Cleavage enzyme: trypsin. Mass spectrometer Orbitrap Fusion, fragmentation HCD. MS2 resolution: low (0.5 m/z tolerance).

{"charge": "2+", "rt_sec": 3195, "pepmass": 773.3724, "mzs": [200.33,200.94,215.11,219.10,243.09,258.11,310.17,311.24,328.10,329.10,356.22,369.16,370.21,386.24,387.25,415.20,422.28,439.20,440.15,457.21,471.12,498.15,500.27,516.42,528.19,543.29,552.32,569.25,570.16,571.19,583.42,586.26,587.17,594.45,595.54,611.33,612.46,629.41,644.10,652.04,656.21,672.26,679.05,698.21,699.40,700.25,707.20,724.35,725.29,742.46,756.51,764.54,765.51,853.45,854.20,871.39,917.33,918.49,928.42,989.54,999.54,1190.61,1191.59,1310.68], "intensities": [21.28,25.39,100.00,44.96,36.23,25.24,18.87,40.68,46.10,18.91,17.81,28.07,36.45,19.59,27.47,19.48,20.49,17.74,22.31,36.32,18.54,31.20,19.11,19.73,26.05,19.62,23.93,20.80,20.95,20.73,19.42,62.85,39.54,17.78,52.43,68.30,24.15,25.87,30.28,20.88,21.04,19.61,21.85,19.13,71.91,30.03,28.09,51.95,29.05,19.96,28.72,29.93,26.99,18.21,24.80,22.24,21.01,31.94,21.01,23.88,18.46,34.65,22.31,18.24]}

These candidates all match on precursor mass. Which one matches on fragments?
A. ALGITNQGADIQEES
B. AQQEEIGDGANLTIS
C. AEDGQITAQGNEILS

B

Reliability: confident
Peaks accounted for:
mz,ion
200.33,b2
219.10,y2
310.17,b3-H2O
311.24,b3-NH3
328.10,b3
439.20,b4-H2O
440.15,b4-NH3
457.21,b4
569.25,b5-NH3
586.26,b5
699.40,b6
700.25,b6+i
756.51,b7
764.54,precursor-H2O^2
853.45,b8-H2O
871.39,b8
928.42,b9
999.54,b10
1310.68,b13-NH3